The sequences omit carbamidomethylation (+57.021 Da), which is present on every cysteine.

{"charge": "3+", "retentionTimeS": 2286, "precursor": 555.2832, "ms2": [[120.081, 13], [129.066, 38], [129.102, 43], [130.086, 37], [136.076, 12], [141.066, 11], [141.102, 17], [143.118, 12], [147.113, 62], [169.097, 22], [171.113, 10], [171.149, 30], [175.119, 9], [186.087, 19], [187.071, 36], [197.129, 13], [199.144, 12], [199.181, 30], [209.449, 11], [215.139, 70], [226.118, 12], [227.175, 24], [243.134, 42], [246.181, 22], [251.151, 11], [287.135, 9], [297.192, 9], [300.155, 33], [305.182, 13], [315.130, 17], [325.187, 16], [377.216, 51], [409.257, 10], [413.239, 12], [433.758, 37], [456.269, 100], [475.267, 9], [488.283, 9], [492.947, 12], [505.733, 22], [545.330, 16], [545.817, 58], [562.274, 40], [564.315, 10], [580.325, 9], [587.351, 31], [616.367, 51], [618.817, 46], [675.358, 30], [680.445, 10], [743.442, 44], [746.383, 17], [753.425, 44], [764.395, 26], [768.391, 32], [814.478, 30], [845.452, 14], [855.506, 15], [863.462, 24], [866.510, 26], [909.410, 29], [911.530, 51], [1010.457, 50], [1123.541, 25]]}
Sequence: GAGEILLTSMDRDGTK 99%
Molecular formula: C68H118N20O26S
Monoisotopic mass: 1662.8247 Da
Matched intensity: 33%
Cleavages seen: 9 of 15
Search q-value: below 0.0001
Observed mass: 1662.828 Da
What each peak is:
147.11 y1 +K
305.18 y3 +GT
909.41 y8
1010.46 y9 +T
505.73 y9^2
1123.54 y10 +L
562.27 y10^2
618.82 y11^2 +L
675.36 y12^2 +I
768.39 y14^2 +GE
129.07 b2 +GA
186.09 b3 +G
315.13 b4 +E
129.10 y1-H2O
130.09 y1-NH3
287.14 a4
300.16 int GEI
413.24 int GEIL

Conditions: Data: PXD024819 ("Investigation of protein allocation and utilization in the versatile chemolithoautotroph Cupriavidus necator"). Taxonomy: Cupriavidus necator H16. Conditions of this sample: strain: H16 (DSM 428); genome: GCA_000009285.2; material: whole cells; setting: chemostat steady state; medium: minimal medium, ammonium limitation (fructose carbon source); dilution rate: 0.20 per hour. Peptides were generated by digestion with trypsin. Measured on Q Exactive HF (HCD).